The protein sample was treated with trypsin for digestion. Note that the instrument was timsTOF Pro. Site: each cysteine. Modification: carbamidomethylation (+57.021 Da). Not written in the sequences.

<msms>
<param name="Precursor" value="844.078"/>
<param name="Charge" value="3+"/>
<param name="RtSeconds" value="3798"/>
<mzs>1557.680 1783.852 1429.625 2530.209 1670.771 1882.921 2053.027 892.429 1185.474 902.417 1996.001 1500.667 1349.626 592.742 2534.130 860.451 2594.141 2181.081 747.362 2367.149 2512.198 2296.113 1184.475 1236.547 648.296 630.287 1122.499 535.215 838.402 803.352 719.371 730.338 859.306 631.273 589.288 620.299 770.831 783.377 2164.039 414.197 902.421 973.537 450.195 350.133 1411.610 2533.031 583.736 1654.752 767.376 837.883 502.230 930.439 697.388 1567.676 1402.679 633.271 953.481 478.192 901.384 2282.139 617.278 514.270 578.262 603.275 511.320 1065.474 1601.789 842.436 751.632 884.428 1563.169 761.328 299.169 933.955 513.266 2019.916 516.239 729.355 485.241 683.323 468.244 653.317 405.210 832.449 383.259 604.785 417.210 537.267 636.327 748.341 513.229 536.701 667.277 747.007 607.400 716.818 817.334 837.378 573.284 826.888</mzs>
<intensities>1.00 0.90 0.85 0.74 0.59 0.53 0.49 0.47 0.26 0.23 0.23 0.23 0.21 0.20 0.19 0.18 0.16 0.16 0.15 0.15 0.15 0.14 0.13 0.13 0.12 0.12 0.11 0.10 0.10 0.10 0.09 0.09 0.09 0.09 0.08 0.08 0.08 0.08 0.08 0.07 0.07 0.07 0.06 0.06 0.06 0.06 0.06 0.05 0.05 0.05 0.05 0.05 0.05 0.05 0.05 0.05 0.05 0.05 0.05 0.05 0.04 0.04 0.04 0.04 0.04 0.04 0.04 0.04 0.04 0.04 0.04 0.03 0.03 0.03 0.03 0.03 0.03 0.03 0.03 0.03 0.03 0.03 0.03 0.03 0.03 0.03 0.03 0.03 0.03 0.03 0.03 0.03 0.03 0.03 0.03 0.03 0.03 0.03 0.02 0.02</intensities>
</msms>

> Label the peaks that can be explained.
589.288 -> y5; 783.377 -> y7 +GH; 930.439 -> y8 +F; 1429.625 -> y12; 1500.667 -> y13 +A; 1557.680 -> y14 +G; 1670.771 -> y15 +L; 1783.852 -> y16 +I; 892.429 -> y16^2+; 1882.921 -> y17 +V; 1996.001 -> y18 +L; 2053.027 -> y19 +G; 2181.081 -> y20 +Q; 2296.113 -> y21 +D; 2367.149 -> y22 +A; 350.133 -> b3 +YAD; 478.192 -> b4 +Q; 535.215 -> b5 +G; 648.296 -> b6 +L; 747.362 -> b7 +V; 860.451 -> b8 +I; 973.537 -> b9 +L; 578.262 -> y10-NH3^2+; 1411.610 -> y12-H2O; 770.831 -> y14-NH3^2+; 826.888 -> y15-H2O^2+; 2164.039 -> y20-NH3; 630.287 -> b6-H2O; 631.273 -> b6-NH3; 729.355 -> b7-H2O; 730.338 -> b7-NH3; 842.436 -> b8-H2O; 450.195 -> a4; 620.299 -> a6; 719.371 -> a7; 838.402 -> prec-NH3^3+; 2530.209 -> prec; 299.169 -> QGL internal; 414.197 -> DQGL internal

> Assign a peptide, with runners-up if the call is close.
  YADQGLVILGAPCNQFGHQENAK | 0.99

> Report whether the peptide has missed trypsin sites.
Zero missed sites.

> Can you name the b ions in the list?
b3, b4, b5, b6, b7, b8 and b9.

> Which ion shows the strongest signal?
Peak m/z 1557.680 -> y14: the last 14 residues (GAPCNQFGHQENAK), charge 1+.